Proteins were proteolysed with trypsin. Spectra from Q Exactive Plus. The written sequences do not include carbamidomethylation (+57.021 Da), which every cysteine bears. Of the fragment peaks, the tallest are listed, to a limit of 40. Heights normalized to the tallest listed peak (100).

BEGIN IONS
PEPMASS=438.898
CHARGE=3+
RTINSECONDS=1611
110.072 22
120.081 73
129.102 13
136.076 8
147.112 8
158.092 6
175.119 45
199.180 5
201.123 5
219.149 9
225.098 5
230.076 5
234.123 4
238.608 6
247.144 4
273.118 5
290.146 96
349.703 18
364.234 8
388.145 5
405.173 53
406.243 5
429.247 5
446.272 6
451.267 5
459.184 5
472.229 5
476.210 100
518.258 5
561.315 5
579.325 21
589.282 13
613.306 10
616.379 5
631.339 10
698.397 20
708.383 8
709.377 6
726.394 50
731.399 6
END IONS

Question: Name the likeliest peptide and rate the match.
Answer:
1. LLHSAGFLAN(deam)DR, very strong

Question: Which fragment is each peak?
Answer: 476.210 -> y4, 290.146 -> y2, 120.081 -> imm. F, 405.173 -> y3, 726.394 -> b7, 175.119 -> y1, 110.072 -> imm. H, 579.325 -> b6, 698.397 -> a7, 364.234 -> b3, 708.383 -> b7-H2O, 238.608 -> y4++, 158.092 -> y1-NH3, 451.267 -> b4, 561.315 -> b6-H2O, 459.184 -> y4-NH3, 273.118 -> y2-NH3, 388.145 -> y3-NH3, 199.180 -> a2, 225.098 -> int. HS

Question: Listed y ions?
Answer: y1, y2, y3 and y4.

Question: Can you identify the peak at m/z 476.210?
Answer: What appears at m/z 476.210 is y4, namely the last 4 residues (ANDR), charge 1+.